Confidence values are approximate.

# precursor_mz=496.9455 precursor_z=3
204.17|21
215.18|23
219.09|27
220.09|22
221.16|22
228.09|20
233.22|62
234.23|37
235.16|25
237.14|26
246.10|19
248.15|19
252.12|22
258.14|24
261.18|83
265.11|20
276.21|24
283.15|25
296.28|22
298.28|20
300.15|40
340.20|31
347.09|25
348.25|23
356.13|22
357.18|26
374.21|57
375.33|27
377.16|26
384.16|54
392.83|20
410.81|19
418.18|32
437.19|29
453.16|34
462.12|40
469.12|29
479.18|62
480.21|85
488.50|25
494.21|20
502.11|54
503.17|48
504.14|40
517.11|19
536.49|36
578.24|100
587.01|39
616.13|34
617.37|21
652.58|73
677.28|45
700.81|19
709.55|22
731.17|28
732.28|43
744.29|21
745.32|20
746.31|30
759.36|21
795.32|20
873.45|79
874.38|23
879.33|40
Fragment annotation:
m/z 204.17: y2 +GK
m/z 261.18: y3 +G
m/z 374.21: y4 +I
m/z 578.24: y6 +GF
m/z 677.28: y7 +V
m/z 873.45: y9 +PV
m/z 437.19: y9(2+)
m/z 536.49: y10(2+) +K[Butyryl]
m/z 587.01: y11(2+) +T
m/z 652.58: y12(2+) +M
m/z 709.55: y13(2+) +N
m/z 418.18: b4
m/z 616.13: b5 +K[Butyryl]
m/z 356.13: y4-H2O
m/z 357.18: b6(2+) or y4-NH3
m/z 874.38: y9 13C
Peptide call: ANMTK[Butyryl]PVVGFIGGK
ID confidence: very likely
Modifications: butyrylation on K5 | Intensity explained: 33% | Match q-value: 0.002 | Source protein: Succinate--CoA ligase [ADP-forming] subunit alpha (sucD, P80865)

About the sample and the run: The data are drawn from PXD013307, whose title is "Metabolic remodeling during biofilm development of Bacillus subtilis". The sample originates from Bacillus subtilis subsp. subtilis NCIB 3610 = ATCC 6051 = DSM 10. The digestion used trypsin. MS/MS fragmentation: HCD. Fragments were measured at unit resolution, so match them within 0.5 m/z.